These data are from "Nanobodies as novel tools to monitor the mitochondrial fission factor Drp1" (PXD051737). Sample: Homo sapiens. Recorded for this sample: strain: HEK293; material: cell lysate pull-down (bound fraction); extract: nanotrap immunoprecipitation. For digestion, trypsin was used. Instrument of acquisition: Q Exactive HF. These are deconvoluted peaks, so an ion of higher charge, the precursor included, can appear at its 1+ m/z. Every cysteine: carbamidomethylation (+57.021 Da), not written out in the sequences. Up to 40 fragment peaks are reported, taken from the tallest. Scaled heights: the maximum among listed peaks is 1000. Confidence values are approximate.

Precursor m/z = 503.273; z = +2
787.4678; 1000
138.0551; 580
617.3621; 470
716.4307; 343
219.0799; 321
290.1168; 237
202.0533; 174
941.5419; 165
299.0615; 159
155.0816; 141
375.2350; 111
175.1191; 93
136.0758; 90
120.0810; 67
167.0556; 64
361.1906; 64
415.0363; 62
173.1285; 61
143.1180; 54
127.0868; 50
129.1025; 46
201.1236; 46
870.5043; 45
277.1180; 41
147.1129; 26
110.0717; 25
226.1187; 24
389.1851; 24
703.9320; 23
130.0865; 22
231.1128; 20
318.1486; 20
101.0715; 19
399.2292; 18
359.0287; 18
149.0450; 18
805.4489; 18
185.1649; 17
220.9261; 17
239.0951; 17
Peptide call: AM(+15.99)AVLESLR
Certainty: 0.99
Other candidates: nothing close
Modified residues: oxidation on M2; Molecular formula: C42H76N12O14S; Calculated mass: 1004.5325 Da; Explained intensity: 62%; Bonds covered: 5 of 8; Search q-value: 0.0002; Source protein: Glutamine--tRNA ligase (QARS1, P47897); Protein positions: 568-576; Taxon: Homo sapiens; Observed mass: 1004.531 Da; Residues the ladder does not order: A1-M2, L5-E6, S7-L8
Explained peaks:
787.4678 y7
617.3621 y5
716.4307 y6
219.0799 b2
290.1168 b3
155.0816 b2-CH4SO
375.2350 y3
175.1191 y1
361.1906 a4
173.1285 int SL-CO
201.1236 int SL
870.5043 y8-CH4SO
226.1187 b3-CH4SO
389.1851 b4
318.1486 int M(+15.99)AV